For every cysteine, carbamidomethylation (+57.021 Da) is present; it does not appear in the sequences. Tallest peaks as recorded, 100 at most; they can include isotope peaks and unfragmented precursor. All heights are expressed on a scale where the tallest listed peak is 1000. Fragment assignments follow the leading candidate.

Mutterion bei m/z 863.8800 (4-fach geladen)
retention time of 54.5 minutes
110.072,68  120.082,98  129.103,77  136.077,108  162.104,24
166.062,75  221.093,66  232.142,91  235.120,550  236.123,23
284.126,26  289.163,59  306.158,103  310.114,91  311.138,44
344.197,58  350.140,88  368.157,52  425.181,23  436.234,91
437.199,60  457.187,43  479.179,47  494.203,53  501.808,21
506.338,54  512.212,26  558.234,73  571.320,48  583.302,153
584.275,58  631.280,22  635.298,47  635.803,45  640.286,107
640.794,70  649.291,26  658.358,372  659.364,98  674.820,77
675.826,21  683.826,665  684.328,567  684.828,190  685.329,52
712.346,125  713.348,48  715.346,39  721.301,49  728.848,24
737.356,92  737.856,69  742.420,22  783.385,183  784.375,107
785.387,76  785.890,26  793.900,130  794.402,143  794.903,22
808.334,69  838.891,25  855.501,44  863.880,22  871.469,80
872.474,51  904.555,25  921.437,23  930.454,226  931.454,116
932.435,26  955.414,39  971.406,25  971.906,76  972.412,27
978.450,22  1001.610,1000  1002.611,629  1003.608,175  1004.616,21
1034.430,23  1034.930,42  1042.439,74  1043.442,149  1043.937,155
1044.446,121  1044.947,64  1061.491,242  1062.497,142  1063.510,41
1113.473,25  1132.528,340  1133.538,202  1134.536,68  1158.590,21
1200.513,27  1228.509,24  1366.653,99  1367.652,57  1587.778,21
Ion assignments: y2 +GR at 232.142, y3 +G at 289.163, y4 +F at 436.234, y5 +F at 583.302, y6 +E at 712.346, y7 +A at 783.385, y8 +F at 930.454, y9 +M at 1061.491, y10 +A at 1132.528, y11++ +H at 635.298, y12 +P at 1366.653, y12++ at 683.826, b23++ at 1043.442, y12-H2O++ at 674.820, b4-H2O at 311.138, b5-H2O at 368.157, b6-H2O at 425.181, b7-H2O at 512.212, b15-H2O at 1113.473, b23-H2O++ at 1034.430, b23-NH3++ at 1034.930, internal PHA at 306.158, internal HGD at 310.114, internal PHAM at 437.199, internal FHGD at 457.187, imm. H at 110.072, imm. F at 120.082, imm. Y at 136.077, y11++ isotope at 635.803, y12++ isotope at 684.328, y12++ 2nd isotope at 684.828, y12++ 3rd isotope at 685.329, y6 isotope at 713.348, y8 isotope at 931.454, b23++ isotope at 1043.937, b23++ 2nd isotope at 1044.446, b23++ 3rd isotope at 1044.947, y9 isotope at 1062.497, y9 2nd isotope at 1063.510, y10 isotope at 1133.538, y10 2nd isotope at 1134.536, y12 isotope at 1367.652
ID: SGPSGGSGGGANGTSFSYTFHGDPHAMFAEFFGGR as its M+1 isotope, probability 0.65; alternatively SGPSGGSGGGAN[Deamidated]GTSFSYTFHGDPHAMFAEFFGGR, probability 0.20
A deamidated peptide is hard to tell from a heavier isotope of the unmodified one.
Protein match: DnaJ homolog subfamily B member 1 (DNAJB1, P25685) | Precursor neutral mass: 3451.491 Da (M+1 peak)

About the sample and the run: Sampled organism(s): Homo sapiens. Which fragmentation method? HCD.